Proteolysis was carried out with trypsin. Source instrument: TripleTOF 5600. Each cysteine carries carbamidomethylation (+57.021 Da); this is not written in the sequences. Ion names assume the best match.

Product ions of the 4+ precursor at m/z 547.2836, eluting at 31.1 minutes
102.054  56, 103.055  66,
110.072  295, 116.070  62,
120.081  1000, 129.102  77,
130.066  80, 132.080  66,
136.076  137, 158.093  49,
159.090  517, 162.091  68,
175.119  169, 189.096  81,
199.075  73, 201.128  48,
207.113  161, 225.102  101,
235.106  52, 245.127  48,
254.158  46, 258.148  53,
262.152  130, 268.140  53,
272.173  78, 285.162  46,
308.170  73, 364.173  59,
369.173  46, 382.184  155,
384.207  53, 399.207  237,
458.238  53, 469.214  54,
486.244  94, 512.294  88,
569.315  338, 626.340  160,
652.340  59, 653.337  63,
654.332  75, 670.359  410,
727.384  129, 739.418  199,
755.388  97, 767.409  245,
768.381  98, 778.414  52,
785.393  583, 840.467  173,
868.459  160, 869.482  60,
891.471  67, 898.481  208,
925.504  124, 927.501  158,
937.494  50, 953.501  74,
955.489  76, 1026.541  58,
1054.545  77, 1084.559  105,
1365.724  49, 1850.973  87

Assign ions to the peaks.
{"y1": 175.119, "y2": 262.152, "y3": 399.207, "y4": 512.294, "y5": 569.315, "y5++": 285.162, "y6": 670.359, "y7": 785.393, "y8": 898.481, "y9": 1084.559, "y12": 1365.724, "y17": 1850.973, "b2": 235.106, "y1-NH3": 158.093, "y2-NH3": 245.127, "y3-NH3": 382.184, "y6-H2O": 652.340, "y6-NH3": 653.337, "y11-NH3++": 626.340, "b10-H2O++": 486.244, "a2": 207.113, "internal GIH": 308.170, "imm H": 110.072, "imm F": 120.081, "imm W": 159.090}

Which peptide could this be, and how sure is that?
- FSTGGSQRPAIWIDTGIHSR - 0.99